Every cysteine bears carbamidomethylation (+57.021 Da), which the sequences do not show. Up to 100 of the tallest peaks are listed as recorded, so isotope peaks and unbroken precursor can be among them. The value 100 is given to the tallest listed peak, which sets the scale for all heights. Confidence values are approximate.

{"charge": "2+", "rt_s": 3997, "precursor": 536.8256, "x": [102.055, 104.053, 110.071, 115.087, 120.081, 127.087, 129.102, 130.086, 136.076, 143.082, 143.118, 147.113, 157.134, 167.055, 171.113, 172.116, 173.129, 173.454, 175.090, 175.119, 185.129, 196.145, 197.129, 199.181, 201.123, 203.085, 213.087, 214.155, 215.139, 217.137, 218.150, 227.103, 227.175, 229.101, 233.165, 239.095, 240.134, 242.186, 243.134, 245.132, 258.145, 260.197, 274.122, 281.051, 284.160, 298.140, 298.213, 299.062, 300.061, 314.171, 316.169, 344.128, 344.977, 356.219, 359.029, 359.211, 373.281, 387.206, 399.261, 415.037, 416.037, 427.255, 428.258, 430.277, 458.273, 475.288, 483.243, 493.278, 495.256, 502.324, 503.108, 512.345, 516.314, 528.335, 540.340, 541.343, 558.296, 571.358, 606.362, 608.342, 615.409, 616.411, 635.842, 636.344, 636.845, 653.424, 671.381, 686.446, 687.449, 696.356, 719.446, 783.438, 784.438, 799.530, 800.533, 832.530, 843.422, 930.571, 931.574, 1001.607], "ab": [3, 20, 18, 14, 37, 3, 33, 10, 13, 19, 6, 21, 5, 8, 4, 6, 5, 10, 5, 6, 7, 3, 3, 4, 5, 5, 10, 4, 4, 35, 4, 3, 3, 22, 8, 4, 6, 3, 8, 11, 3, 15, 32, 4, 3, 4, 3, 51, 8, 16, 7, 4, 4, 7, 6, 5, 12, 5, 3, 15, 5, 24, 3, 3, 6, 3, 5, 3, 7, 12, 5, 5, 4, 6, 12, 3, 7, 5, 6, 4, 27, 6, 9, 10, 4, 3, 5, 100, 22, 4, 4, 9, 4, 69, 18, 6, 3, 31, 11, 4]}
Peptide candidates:
* AAMLALEILK (confidence 0.99)
Mods: none
Elemental formula: C49H89N11O13S
Precursor mass error: +0.4 ppm
Share of listed intensity explained: 51%
Bonds covered: 9 of 9
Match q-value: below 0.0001
Residues whose order the peaks leave open: none
Annotation: 147.113 [y1+], 260.197 [y2+], 373.281 [y3+], 502.324 [y4+], 615.409 [y5+], 686.446 [y6+], 799.530 [y7+], 930.571 [y8+], 1001.607 [y9+], 143.082 [b2+], 274.122 [b3+], 387.206 [b4+], 129.102 [y1-H2O+], 130.086 [y1-NH3+], 242.186 [y2-H2O+], 115.087 [a2+], 359.211 [a4+], 298.213 [LAL internal], 314.171 [ALE internal], 316.169 [AML internal], 356.219 [LEI internal], 427.255 [LALE internal], 102.055 [immonium E], 104.053 [immonium M], 428.258 [LALE internal isotope], 616.411 [y5+ isotope], 687.449 [y6+ isotope], 800.533 [y7+ isotope], 931.574 [y8+ isotope]

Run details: Species in the dataset: Sulfurospirillum multivorans and Sulfurospirillum cavolei NBRC 109482. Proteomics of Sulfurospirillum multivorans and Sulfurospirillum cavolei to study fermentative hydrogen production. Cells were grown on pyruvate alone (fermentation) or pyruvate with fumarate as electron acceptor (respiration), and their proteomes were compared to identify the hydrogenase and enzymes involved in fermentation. Proteolytic enzyme: trypsin. MS/MS on Orbitrap Fusion, fragmentation by HCD.